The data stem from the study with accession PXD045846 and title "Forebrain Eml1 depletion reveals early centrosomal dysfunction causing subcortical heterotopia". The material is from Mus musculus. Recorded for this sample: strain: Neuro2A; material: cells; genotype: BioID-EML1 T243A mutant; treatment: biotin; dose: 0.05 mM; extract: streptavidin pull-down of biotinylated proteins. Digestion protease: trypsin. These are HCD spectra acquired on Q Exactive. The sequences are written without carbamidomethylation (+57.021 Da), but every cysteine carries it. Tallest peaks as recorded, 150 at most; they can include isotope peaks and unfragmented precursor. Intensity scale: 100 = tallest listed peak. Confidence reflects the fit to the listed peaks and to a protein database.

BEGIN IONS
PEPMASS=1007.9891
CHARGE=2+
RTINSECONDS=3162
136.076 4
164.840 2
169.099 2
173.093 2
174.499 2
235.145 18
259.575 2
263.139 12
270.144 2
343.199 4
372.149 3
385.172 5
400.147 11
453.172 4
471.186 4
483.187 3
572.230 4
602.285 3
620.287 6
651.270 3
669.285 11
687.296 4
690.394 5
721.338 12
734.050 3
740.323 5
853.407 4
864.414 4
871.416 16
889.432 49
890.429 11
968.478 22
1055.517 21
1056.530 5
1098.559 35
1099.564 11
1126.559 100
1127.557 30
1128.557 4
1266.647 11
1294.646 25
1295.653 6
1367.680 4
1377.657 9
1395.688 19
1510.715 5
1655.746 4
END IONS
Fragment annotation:
620.287	y_7
721.338	y_8 +T
889.432	y_10 +PA
263.139	b_2 +YV
690.394	b_6
968.478	b_8 +YD
1055.517	b_9 +S
1126.559	b_10 +A
1294.646	b_12 +PA
1395.688	b_13 +T
1510.715	b_14 +D
343.199	y_4-H2O
602.285	y_7-H2O
871.416	y_10-H2O
1377.657	b_13-H2O
235.145	a_2
1098.559	a_10
1266.647	a_12
169.099	int(AP)
173.093	int(AT)
270.144	int(PAT)
385.172	int(PATD)
136.076	imm. Y
890.429	y_10 M+1
1099.564	a_10 M+1
1127.557	b_10 M+1
1128.557	b_10 M+2
1295.653	b_12 M+1
Possible sequences:
* YVLTGRYDSAPATDGSGTAL	0.90
Modifications: none | Formula: C87H135N23O32 | Precursor error: -0.3 ppm | From protein: Streptavidin (P22629) | Location: 78-97 | Precursor neutral mass: 2013.964 Da | Stretches of unproven order: Y1-V2, L3-R6, Y7-D8, P11-A12, G15-L20